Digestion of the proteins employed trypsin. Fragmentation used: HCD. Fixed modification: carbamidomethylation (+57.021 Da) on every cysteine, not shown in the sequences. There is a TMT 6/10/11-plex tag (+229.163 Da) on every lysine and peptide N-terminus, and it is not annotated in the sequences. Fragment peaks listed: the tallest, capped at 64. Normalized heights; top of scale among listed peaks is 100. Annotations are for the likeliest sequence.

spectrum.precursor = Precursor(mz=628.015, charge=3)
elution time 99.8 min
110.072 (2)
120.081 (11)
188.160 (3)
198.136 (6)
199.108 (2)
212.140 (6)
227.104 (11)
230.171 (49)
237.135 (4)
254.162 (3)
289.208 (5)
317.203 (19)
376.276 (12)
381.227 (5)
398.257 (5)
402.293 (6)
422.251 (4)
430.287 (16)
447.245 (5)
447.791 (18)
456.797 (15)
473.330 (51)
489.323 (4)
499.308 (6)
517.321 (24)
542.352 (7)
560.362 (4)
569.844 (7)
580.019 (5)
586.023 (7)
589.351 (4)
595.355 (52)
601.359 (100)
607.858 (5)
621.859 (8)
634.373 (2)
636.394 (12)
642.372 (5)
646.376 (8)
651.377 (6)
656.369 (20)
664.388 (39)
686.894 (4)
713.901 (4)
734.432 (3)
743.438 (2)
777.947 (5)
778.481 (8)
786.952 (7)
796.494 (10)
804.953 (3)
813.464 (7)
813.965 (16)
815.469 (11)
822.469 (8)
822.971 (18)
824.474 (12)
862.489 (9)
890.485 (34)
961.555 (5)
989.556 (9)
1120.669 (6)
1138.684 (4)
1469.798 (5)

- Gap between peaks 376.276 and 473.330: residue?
  Measured gap 97.054 versus residue mass 97.053: a match to proline (P).

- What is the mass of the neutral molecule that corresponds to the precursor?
  1881.023 Da, the result of (m/z minus 1.00728) times 3.

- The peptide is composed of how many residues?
  12 residues in total.

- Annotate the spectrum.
  - y1, 376.276
- y2, 473.330
- y5^2+, 447.245
- b1, 317.203
- b2, 430.287
- b3, 517.321
- b4, 664.388
- b6, 890.485
- b7, 989.556
- b9^2+, 621.859
- y3-H3PO4, 542.352
- y5-H3PO4^2+, 398.257
- y6-H3PO4^2+, 447.791
- y8-H3PO4, 1120.669
- y9-H3PO4^2+, 634.373
- y11-H3PO4^2+, 734.432
- b3-H2O, 499.308
- b4-H2O, 646.376
- b5-H2O, 743.438
- b10-H3PO4^2+, 656.369
- a1, 289.208
- a2, 402.293
- a3, 489.323
- a4, 636.394
- a6, 862.489
- a7, 961.555
- p-H3PO4^3+, 595.355
- PE-CO internal, 199.108
- PE internal, 227.104
- PR internal, 254.162
- immonium F, 120.081
- whole tag, 230.171

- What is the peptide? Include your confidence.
  SISFPEVPRS[+79.9663]PK
Confidence: very high

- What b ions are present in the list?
  b1, b2, b3, b4, b6, b7 and b9.

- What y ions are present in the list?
  y1, y2 and y5.

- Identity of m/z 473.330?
  It is y2 at m/z 473.330: the last 2 residues (PK), charge 1+.